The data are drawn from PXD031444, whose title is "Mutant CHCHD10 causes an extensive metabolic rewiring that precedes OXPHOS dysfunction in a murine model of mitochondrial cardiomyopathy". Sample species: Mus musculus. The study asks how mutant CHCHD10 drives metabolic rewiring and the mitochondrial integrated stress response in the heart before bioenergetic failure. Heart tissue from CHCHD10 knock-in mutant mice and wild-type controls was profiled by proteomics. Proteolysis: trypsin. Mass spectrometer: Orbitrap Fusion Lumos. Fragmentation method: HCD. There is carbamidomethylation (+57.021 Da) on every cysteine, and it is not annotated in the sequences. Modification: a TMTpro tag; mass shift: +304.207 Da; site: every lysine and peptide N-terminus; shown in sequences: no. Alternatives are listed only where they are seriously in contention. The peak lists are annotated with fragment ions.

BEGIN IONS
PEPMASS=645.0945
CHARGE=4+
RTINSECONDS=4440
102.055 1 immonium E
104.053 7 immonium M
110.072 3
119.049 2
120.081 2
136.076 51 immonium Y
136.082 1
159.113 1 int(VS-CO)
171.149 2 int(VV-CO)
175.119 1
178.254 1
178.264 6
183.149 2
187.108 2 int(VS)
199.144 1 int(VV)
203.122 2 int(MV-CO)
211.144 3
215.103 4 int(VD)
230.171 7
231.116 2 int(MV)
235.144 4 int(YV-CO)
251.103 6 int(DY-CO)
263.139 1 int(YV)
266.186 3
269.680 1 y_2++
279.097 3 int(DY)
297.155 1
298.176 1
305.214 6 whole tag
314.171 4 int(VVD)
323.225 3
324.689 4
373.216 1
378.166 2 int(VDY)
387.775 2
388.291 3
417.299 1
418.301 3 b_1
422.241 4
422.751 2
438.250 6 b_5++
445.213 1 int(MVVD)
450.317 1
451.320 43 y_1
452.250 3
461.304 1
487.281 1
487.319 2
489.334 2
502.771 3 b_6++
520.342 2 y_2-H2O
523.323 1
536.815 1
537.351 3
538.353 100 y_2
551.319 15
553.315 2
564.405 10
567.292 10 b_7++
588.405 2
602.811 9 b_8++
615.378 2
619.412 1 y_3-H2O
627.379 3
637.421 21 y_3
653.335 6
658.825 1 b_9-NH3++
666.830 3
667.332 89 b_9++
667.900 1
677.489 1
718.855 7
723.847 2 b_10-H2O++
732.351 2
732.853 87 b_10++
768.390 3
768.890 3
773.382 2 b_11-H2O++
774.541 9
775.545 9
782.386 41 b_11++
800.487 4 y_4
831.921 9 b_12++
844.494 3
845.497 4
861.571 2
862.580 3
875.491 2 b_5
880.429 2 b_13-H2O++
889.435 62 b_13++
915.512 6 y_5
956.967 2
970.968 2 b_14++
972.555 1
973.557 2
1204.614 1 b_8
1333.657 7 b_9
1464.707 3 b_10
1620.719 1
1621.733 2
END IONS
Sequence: LRGEDEEAEMVVDYVSK
Chance of being right: 90%
Molecular formula: C99[13C]14H183N23[15N]4O38S | Calculated monoisotopic mass: 2576.3289 Da | Explained intensity: 78% | Backbone bonds with an ion: 13 of 16 | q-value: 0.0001 | Source protein: Mitochondrial 10-formyltetrahydrofolate dehydrogenase (Aldh1l2, Q8K009) | Position in protein: 416-432 | Measured neutral mass: 2576.349 Da